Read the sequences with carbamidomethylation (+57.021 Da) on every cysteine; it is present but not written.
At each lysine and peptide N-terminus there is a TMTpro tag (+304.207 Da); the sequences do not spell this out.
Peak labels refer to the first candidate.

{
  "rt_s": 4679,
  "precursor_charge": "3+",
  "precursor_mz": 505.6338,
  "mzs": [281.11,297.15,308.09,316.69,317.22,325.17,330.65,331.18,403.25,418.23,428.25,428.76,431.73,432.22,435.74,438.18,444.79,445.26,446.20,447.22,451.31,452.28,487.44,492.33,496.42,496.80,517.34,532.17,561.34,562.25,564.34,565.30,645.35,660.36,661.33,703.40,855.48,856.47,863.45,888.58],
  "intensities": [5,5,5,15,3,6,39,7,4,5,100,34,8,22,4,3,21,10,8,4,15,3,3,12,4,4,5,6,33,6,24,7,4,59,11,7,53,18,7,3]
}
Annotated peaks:
* 403.25 = y3
* 532.17 = y4
* 645.35 = y5
* 855.48 = y7
* 428.25 = y7++
* 561.34 = b3
* 660.36 = b4
* 330.65 = b4++
* 435.74 = b6++
* 492.33 = b7++
* 562.25 = b3 iso1
* 661.33 = b4 iso1
* 856.47 = y7 iso1
ID: AQGVPLLEIDR - confident, 99%
PTMs: only the fixed ones
Molecular formula: C61[13C]7H116N16[15N]2O20
Precursor error: +0.5 ppm
Intensity explained: 59%
From protein: PF00070 family, FAD-dependent NAD(P)-disulfide oxidoreductase (KY5_7475, A0A291QM00)
Species: Streptomyces formicae
Precursor neutral mass: 1513.880 Da
Stretches of unproven order: A1-G3, P5-L6, I9-R11

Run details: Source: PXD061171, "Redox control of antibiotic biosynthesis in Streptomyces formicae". The material is from Streptomyces formicae. Experimental condition: material: whole-cell biomass; medium: SFM agar; time: 5 days growth. For digestion, trypsin was used. Run on Orbitrap Eclipse, fragmented with CID. Fragments were measured at unit resolution, so match them within 0.5 m/z.